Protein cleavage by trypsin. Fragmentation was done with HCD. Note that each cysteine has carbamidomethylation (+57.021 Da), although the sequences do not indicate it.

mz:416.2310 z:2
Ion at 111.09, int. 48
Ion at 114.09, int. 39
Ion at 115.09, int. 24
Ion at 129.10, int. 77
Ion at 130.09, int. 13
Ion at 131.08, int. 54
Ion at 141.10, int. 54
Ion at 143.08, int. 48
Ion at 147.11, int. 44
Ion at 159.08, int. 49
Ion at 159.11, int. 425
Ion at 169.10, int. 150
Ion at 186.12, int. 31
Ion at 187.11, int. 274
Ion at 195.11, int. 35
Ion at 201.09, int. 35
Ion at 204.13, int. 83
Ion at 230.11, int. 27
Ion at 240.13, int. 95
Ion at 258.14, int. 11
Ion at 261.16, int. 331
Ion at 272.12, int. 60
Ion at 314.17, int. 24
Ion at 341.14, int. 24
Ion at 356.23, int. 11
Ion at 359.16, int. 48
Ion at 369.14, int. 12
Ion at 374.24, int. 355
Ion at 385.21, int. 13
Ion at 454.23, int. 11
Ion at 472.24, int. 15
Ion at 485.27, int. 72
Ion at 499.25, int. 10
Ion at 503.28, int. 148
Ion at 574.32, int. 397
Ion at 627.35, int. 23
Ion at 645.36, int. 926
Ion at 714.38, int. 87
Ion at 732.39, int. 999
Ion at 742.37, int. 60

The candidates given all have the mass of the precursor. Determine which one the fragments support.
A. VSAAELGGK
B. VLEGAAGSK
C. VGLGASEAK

A
Number of matched b and y ions: 10 for A, 2 for B and 3 for C.

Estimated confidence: confident, 99%
Peak annotations: 115.09 = AA-CO internal, 129.10 = y_1-H2O, 130.09 = y_1-NH3, 131.08 = SA-CO internal, 143.08 = AA internal, 147.11 = y_1, 159.08 = SA internal, 159.11 = a_2, 169.10 = b_2-H2O, 186.12 = y_2-H2O, 187.11 = b_2, 201.09 = AE internal, 204.13 = y_2, 230.11 = SAA internal, 240.13 = b_3-H2O, 258.14 = b_3, 261.16 = y_3, 272.12 = AAE internal, 314.17 = AEL internal, 356.23 = y_4-H2O, 359.16 = SAAE internal, 374.24 = y_4, 385.21 = AAEL internal, 485.27 = y_5-H2O, 503.28 = y_5, 574.32 = y_6, 627.35 = y_7-H2O, 645.36 = y_7, 714.38 = y_8-H2O, 732.39 = y_8